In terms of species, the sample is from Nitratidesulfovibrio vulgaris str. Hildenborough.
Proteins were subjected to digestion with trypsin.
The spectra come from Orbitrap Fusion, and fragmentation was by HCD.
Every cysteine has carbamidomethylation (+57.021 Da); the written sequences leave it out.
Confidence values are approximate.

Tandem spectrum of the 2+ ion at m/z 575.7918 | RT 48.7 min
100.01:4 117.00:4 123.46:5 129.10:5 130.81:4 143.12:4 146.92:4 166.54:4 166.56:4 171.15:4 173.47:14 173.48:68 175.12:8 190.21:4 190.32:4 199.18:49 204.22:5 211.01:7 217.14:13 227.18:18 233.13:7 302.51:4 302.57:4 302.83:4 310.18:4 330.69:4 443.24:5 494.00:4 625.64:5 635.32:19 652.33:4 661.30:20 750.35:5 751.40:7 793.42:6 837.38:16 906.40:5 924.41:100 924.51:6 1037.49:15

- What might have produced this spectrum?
  LLSSDMESLR
Posterior probability: 99%

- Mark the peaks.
  y(1) at 175.12; a(2) at 199.18; b(2) at 227.18; y(5) at 635.32; y(6) at 750.35; y(7) at 837.38; y(8)-H2O at 906.40; y(8) at 924.41; y(9) at 1037.49